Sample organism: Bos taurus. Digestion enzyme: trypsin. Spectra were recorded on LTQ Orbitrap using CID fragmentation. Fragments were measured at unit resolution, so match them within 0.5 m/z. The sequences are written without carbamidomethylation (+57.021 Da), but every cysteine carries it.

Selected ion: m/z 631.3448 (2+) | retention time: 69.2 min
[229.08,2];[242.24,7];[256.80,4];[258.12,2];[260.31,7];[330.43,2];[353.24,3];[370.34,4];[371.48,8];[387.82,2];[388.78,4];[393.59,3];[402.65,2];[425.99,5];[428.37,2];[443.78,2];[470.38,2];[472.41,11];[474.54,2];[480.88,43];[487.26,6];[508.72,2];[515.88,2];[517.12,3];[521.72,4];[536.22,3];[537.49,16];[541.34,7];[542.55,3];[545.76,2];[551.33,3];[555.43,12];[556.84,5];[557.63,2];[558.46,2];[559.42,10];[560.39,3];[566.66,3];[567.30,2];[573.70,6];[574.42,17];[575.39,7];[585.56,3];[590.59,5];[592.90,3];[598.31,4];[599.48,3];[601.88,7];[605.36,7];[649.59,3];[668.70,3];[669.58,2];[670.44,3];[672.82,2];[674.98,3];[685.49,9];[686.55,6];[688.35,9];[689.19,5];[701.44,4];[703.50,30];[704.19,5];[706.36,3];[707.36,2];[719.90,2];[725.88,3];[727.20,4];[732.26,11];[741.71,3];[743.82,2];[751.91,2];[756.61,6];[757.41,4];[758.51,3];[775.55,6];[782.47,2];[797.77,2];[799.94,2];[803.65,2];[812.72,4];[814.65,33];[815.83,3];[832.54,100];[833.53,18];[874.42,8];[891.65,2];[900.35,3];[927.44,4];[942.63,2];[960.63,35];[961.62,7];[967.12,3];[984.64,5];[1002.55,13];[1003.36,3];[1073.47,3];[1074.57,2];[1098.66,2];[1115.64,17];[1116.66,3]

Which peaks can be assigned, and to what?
[(260.31, "y(2)"), (574.42, "y(5)"), (703.50, "y(6)"), (832.54, "y(7)"), (960.63, "y(8)"), (480.88, "y(8)++"), (537.49, "y(9)++"), (559.42, "b(5)"), (688.35, "b(6)"), (874.42, "b(8)"), (1002.55, "b(9)"), (1115.64, "b(10)"), (242.24, "y(2)-H2O"), (370.34, "y(3)-H2O"), (470.38, "y(4)-NH3"), (685.49, "y(6)-H2O"), (942.63, "y(8)-H2O"), (541.34, "b(5)-H2O"), (670.44, "b(6)-H2O"), (984.64, "b(9)-H2O"), (1098.66, "b(10)-NH3"), (560.39, "b(5) iso1"), (575.39, "y(5) iso1"), (689.19, "b(6) iso1"), (833.53, "y(7) iso1"), (961.62, "y(8) iso1"), (1003.36, "b(9) iso1"), (1116.66, "b(10) iso1")]

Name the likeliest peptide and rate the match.
GMIKEESVQIK
Estimated confidence: 99%
Alternatives: none in contention

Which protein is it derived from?
Microtubule-associated protein (MAP2, F1MEW3), residues 578 to 588.

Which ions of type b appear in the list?
b5, b6, b8, b9 and b10.

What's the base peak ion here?
The signal at m/z 832.54 corresponds to y(7), namely the last 7 residues (EESVQIK), charge 1+.